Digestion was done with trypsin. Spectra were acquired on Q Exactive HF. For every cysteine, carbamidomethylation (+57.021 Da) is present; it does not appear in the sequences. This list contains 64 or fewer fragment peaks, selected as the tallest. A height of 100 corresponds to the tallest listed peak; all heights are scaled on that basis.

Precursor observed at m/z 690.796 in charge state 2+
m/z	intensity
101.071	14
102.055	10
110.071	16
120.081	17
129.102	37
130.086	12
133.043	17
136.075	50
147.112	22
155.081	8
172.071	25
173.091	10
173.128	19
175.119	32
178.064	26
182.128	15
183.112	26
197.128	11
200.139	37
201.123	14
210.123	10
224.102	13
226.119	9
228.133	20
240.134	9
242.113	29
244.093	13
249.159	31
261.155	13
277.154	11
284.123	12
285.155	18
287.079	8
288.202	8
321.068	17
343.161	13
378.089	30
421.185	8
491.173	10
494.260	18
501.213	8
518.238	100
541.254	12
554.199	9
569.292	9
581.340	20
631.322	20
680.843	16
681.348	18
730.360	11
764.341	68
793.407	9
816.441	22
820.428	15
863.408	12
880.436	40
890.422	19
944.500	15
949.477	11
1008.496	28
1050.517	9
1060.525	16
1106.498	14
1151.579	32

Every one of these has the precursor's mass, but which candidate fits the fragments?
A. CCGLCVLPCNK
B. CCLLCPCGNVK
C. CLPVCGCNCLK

Option A, CCGLCVLPCNK. Number of matched b and y ions: 10 for A, 3 for B and 1 for C.

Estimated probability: 99%
Assigned peaks: 518.238 y4, 129.102 y1-H2O, 378.089 b3, 147.112 y1, 631.322 y5, 890.422 y7, 321.068 b2, 133.043 a1, 1060.525 y9, 261.155 y2, 130.086 y1-NH3, 491.173 b4, 501.213 y4-NH3, 421.185 y3